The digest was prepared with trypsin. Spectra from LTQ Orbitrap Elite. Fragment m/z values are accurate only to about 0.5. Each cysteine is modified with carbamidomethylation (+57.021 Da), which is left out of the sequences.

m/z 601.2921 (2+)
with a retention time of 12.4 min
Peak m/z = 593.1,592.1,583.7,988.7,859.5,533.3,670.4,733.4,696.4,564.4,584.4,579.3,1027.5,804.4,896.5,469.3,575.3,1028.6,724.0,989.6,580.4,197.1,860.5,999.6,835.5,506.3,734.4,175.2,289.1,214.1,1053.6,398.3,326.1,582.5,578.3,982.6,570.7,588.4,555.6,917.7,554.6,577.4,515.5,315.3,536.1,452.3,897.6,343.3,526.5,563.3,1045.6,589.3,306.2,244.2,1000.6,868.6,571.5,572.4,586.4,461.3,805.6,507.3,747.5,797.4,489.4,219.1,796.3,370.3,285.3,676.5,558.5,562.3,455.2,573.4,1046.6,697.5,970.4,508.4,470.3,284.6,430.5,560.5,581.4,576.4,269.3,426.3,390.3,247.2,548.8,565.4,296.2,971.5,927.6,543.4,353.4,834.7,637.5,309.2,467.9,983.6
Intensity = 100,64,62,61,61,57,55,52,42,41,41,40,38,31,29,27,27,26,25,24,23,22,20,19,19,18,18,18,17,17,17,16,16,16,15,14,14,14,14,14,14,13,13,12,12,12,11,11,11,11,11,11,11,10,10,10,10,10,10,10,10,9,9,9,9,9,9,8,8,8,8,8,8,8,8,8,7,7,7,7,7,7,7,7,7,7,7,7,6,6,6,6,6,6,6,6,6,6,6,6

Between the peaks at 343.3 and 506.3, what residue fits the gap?
Spacing 163.0 -> tyrosine (Y), residue mass 163.1.

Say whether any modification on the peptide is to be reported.
No, none to report.

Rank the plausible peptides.
GREYVQYMR - high

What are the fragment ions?
592.1 [p-H2O(2+)], 988.7 [y7], 859.5 [y6], 733.4 [b6], 696.4 [y5], 1027.5 [b8], 896.5 [b7], 469.3 [y3], 1028.6 [b8+i], 989.6 [y7+i], 860.5 [y6+i], 506.3 [b4], 734.4 [b6+i], 175.2 [y1], 214.1 [b2], 588.4 [b5-NH3], 315.3 [a3], 897.6 [b7+i], 343.3 [b3], 306.2 [y2], 697.5 [y5+i], 970.4 [y7-H2O], 470.3 [y3+i]

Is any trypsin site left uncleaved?
1 (after R2).

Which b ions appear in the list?
b2, b3, b4, b6, b7 and b8.

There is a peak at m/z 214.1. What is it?
The annotation at m/z 214.1 is b2, which stands for the first 2 residues (GR), charge 1+.